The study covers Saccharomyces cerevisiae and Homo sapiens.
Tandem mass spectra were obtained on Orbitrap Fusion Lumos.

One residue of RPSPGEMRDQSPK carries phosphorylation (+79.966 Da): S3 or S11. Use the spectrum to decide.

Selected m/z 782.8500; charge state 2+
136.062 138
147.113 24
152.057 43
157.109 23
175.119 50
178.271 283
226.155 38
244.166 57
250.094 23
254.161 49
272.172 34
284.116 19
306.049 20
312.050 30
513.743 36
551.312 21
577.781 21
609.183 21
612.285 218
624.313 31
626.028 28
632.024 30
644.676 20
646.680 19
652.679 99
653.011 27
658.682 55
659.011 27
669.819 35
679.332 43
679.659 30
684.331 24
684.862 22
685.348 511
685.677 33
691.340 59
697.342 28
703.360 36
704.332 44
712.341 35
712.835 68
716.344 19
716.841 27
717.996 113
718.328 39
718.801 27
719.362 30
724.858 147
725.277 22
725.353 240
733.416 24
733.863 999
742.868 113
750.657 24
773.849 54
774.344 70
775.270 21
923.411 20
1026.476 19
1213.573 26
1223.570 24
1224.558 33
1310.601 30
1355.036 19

The site turns out to be S11: RPSPGEMRDQS[+79.9663]PK. Agreement with b(9)++ at 513.743, b(6) at 624.313 and b(9) at 1026.476 is found for S11 but not for S3.

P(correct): 0.99
Peaks accounted for:
y(1): 147.113
y(2): 244.166
b(2): 254.161
b(6): 624.313
b(9): 1026.476
b(9)++: 513.743
y(2)-H2O: 226.155
y(11)-H3PO4: 1213.573
b(11)-H3PO4: 1223.570
b(11)-H3PO4++: 612.285
p-H3PO4++: 733.863
p-H2O++: 773.849
p-NH3++: 774.344
b(11)-H3PO4 13C: 1224.558